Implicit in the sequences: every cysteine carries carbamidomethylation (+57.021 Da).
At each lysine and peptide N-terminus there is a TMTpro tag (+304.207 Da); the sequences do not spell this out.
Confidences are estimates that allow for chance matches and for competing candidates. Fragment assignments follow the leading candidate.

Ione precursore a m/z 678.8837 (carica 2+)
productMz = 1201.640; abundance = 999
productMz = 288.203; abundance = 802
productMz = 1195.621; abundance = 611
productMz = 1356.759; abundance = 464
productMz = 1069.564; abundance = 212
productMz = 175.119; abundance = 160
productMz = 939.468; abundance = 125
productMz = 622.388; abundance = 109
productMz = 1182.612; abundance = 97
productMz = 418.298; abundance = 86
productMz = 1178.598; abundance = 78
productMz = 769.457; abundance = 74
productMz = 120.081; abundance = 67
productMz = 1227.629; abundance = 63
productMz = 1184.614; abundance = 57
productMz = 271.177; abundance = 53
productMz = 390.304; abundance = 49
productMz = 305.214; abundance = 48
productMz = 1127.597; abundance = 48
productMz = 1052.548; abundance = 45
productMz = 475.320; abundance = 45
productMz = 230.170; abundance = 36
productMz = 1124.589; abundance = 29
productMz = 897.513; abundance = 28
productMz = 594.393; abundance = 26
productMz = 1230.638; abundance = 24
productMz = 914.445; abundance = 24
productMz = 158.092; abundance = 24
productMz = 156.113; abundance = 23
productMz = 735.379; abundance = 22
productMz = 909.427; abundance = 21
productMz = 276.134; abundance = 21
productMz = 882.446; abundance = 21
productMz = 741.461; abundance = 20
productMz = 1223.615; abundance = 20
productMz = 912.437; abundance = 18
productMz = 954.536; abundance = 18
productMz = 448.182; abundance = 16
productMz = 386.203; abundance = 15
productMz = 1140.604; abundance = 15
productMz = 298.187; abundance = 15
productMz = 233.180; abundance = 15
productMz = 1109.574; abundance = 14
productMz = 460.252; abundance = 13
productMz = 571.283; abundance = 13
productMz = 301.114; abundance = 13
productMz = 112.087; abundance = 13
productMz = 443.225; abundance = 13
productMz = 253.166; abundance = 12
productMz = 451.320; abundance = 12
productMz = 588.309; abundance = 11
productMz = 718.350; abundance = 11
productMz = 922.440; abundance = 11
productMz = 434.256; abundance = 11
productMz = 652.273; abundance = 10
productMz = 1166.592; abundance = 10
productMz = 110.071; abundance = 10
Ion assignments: 112.087 immonium R-17; 120.081 immonium F; 158.092 y1-17; 175.119 y1; 271.177 y2-17; 276.134 int FQ; 288.203 y2; 301.114 int QGD; 305.214 tag ion; 386.203 y3-17; 390.304 a1; 418.298 b1; 443.225 y4-17; 448.182 int FQGD; 460.252 y4; 475.320 b2; 571.283 y5-17; 588.309 y5; 594.393 a3; 622.388 b3; 718.350 y6-17; 735.379 y6; 741.461 a4; 769.457 b4; 882.446 y7; 897.513 b5; 922.440 y8-17; 939.468 y8; 954.536 b6; 1069.564 b7; 1356.759 parent
Top hit: IGFFQGDIR (confident, 99%)
PTMs: only the fixed ones; Elemental formula: C57[13C]7H98N14[15N]2O16; Cleavages seen: 8 of 8; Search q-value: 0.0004; Measured neutral mass: 1355.753 Da; Order taken from the database: none

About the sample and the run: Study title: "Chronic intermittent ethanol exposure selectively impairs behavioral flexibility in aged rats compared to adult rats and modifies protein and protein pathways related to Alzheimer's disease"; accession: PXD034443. Organism(s): Rattus norvegicus. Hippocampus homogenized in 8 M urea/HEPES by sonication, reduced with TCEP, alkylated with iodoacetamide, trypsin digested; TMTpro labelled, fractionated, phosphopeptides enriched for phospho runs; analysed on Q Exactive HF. The sample: material: hippocampus; time: young adult (8 weeks old at start); tmt mix: ethanol gavage and water gavage rats; fraction: 13. Digestion: trypsin. Analysis was carried out on Q Exactive HF.